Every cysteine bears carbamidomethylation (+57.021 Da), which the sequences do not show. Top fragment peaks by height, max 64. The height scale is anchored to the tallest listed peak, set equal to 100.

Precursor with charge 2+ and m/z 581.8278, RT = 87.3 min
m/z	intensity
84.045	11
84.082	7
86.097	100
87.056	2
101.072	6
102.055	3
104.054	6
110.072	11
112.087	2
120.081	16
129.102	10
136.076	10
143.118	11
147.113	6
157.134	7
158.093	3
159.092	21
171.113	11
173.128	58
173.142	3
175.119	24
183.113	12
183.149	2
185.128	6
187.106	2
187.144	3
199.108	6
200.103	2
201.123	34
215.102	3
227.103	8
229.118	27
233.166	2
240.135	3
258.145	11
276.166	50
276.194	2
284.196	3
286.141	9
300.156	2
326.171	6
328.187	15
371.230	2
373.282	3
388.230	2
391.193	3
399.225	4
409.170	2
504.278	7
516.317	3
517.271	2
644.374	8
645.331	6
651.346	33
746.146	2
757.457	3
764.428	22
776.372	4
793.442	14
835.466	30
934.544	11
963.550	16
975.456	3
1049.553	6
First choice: LDVALFLDTR
P(correct): 0.99
Modified residues: none
Molecular formula: C53H87N13O16
Monoisotopic mass: 1161.6394 Da
Error: +1.4 ppm
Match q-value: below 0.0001
Source protein: dihydroneopterin aldolase (MXAN_6878, Q1CX80)
Species: Myxococcus xanthus
Measured neutral mass: 1161.641 Da
Peak annotations:
86.097 → imm(L/I)
276.166 → y2
201.123 → a2
651.346 → y5
835.466 → y7
229.118 → b2
175.119 → y1
764.428 → y6
120.081 → imm(F)
328.187 → b3
143.118 → int. VA-28
171.113 → int. VA
286.141 → int. DVA
157.134 → int. AL-28
504.278 → y4
1049.553 → y9
185.128 → int. AL
399.225 → b4
158.093 → y1-17
391.193 → y3
215.102 → int. DV
284.196 → int. VAL
112.087 → imm(R-17)
187.106 → int. DV-28
371.230 → a4

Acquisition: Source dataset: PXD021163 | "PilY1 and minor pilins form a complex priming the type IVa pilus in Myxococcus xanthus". Sample species: Myxococcus xanthus DK 1622. Experimental condition: strain: DK1622 derivative. Digestion was done with trypsin. The data come from Q Exactive.